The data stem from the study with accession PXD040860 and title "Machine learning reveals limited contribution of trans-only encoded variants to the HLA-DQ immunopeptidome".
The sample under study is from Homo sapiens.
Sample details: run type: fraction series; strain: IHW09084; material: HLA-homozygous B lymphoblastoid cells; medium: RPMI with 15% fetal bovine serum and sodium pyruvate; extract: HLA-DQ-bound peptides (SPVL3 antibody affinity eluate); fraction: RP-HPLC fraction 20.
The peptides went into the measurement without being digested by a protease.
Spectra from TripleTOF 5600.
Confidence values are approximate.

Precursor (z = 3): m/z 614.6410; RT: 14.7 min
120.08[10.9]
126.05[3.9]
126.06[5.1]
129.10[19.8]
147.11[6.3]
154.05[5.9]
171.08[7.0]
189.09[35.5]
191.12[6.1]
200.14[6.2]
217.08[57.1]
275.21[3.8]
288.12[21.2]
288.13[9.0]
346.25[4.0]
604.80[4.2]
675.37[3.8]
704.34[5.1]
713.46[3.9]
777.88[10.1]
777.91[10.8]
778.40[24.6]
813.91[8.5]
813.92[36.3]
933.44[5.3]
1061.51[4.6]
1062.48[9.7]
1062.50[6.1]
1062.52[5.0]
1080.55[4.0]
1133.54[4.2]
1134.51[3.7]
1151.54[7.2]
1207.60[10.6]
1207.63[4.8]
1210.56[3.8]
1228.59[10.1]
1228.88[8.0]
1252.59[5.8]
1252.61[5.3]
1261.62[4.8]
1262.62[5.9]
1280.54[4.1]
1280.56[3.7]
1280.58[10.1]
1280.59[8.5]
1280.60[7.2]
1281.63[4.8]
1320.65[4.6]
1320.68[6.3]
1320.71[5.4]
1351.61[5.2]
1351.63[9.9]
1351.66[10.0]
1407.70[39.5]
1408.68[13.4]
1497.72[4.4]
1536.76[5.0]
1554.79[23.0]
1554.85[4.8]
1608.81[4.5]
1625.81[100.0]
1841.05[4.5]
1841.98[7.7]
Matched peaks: 120.08 -> imm F | 129.10 -> y1-H2O | 147.11 -> y1 | 189.09 -> a2 | 200.14 -> internal AK | 217.08 -> b2 | 275.21 -> y2 | 288.12 -> b3 | 346.25 -> y3 | 675.37 -> y6 | 777.91 -> y13^2+ | 1207.60 -> y10 | 1320.68 -> y11 | 1407.70 -> y12 | 1536.76 -> y13-H2O | 1554.79 -> y13 | 1608.81 -> y14-NH3 | 1625.81 -> y14
Best hit: SEAFSINFRDAEEAKK
How sure: confident, 99%
Mods: none
Molecular formula: C80H124N22O28
Monoisotopic mass: 1840.8955 Da
Error: +3.1 ppm
Cleavages seen: 9 of 15
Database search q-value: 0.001
From protein: Alpha-1-antiproteinase (SERPINA1, P34955)
Taxon: Bos taurus
Neutral mass: 1840.901 Da
Order taken from the database: S1-E2, N7-D10, A11-E13